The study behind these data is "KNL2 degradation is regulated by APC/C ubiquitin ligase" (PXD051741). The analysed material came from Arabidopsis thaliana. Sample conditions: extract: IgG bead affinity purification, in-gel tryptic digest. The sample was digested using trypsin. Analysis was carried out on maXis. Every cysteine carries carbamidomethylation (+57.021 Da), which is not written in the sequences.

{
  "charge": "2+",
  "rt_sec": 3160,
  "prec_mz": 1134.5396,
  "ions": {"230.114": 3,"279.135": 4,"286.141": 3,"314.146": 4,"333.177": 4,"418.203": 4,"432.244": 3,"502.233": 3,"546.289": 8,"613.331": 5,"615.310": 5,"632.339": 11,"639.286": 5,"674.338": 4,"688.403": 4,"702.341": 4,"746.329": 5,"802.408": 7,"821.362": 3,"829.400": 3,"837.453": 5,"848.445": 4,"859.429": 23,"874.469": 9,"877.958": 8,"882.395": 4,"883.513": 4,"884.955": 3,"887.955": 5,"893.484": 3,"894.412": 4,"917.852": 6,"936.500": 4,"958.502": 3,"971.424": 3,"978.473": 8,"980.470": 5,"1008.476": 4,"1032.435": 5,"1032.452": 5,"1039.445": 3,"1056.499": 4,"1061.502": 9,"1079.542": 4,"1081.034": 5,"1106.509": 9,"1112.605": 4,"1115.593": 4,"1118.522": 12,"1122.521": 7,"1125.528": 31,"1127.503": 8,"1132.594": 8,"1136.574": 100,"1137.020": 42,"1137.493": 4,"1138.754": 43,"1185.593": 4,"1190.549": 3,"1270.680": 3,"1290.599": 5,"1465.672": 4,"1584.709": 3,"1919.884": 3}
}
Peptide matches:
- GSFINISQMTACVGQQNVEGK	99%
PTMs: only the fixed ones
Molecular formula: C94H154N28O33S2
Theoretical neutral mass: 2267.0675 Da
Precursor error: -1.2 ppm
Intensity explained: 28%
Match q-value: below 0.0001
Stretches of unproven order: G1-I6, S7-M9, T10-A11, E19-K21
Labelled peaks: y3 (333.177); y4 (432.244); y5 (546.289); y6 (674.338); y7 (802.408); y8 (859.429); y9 (958.502); y10 (1118.522); y12 (1290.599); b6 (632.339); b9 (978.473); y18-NH3^2 (980.470); b5-NH3 (502.233); b6-NH3 (615.310); b7-NH3 (702.341); b10-H2O (1061.502); precursor-H2O^2 (1125.528); internal-VEG (286.141); internal-GQQ (314.146)